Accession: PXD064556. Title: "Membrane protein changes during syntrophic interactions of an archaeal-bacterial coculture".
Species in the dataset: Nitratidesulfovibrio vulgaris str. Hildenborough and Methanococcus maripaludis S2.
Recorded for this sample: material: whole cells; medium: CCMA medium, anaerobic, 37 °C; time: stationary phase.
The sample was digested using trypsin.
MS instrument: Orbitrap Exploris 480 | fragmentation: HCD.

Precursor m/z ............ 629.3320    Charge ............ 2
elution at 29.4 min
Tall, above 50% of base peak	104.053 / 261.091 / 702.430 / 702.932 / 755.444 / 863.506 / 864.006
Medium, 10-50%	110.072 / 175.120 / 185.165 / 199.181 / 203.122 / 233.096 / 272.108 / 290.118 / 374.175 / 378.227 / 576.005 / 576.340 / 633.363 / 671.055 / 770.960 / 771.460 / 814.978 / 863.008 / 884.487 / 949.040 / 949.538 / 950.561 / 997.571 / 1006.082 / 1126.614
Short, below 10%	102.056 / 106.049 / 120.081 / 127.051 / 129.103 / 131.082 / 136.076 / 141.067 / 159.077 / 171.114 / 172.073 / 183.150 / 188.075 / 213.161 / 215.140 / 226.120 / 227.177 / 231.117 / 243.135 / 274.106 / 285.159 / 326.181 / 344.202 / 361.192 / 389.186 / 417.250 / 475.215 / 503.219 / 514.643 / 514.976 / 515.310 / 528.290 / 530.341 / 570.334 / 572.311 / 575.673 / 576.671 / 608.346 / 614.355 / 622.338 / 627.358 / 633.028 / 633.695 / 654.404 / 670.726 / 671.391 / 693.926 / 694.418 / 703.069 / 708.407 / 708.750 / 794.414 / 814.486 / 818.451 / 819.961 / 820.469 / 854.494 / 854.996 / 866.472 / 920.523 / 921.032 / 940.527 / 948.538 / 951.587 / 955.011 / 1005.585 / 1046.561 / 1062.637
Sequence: MEIEPQLLER [99%]
Modified residues: none
Monoisotopic mass: 1256.6435 Da
Bonds covered: 6 of 9
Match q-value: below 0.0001
From protein: Translation initiation factor 2 subunit gamma (eif2g, Q6LXY6)
Protein's organism: Methanococcus maripaludis
Measured neutral mass: 1256.649 Da
Explained peaks:
| m/z | ion |
|---|---|
| 102.056 | Imm-E |
| 104.053 | Imm-M |
| 175.120 | y1 |
| 233.096 | a2 |
| 261.091 | b2 |
| 374.175 | b3 |
| 378.227 | y6^2+ |
| 417.250 | y3 |
| 503.219 | b4 |
| 755.444 | y6 |
| 866.472 | y7-H2O |
| 884.487 | y7 |
| 997.571 | y8 |
| 1126.614 | y9 |
Likely interfering peptide: GTMVLLGNPSHPSLRPILVGQPAR/4 at m/z 628.36, with b2 159.077, b3 290.118, b4 389.186, y5 528.290, y6 627.358